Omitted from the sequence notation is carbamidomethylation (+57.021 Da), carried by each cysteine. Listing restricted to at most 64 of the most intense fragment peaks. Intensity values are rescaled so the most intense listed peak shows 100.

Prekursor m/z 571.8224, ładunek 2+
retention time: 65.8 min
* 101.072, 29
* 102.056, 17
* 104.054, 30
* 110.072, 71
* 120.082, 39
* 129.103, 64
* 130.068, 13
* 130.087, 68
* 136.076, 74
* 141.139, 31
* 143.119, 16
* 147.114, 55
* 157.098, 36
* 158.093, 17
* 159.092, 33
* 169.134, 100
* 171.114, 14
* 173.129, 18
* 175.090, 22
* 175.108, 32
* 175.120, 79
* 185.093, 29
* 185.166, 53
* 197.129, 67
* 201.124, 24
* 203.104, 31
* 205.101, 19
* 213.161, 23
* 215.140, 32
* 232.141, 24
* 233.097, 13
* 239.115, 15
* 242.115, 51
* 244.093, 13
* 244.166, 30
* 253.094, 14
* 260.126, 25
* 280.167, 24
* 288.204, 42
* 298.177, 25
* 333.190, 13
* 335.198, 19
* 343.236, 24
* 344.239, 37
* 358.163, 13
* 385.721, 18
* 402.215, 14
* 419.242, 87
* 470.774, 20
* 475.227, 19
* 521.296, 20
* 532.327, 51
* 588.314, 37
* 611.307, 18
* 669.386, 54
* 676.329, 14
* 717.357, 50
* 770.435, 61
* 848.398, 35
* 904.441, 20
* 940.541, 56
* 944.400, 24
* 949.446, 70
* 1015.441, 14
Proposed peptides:
1. TTGLTHLPFR, 0.99
PTMs: none
Theoretical neutral mass: 1141.6244 Da
Error: +5.1 ppm
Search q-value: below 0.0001
From protein: Small ribosomal subunit protein mS29 (CAALFM_C602370CA, A0A1D8PPW1)
Protein positions: 70-79
Precursor neutral mass: 1141.630 Da
Residues whose order the peaks leave open: P8-F9
Interpreted peaks: 110.072 (Imm-H), 120.082 (Imm-F), 158.093 (y1-NH3), 175.108 (a2), 175.120 (y1), 185.093 (b2-H2O), 203.104 (b2), 242.115 (b3-H2O), 260.126 (b3), 335.198 (y5 2+), 385.721 (y6 2+), 402.215 (y3-NH3), 419.242 (y3), 470.774 (y8 2+), 521.296 (y9 2+), 532.327 (y4), 669.386 (y5), 770.435 (y6), 940.541 (y8)

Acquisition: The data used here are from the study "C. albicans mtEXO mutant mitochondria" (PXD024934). This sample is of Candida albicans origin. Sample conditions: material: isolated mitochondria; extract: FASP trypsin digest. The digestion used trypsin. Instrument used: LTQ Orbitrap Elite. Fragmentation used: HCD.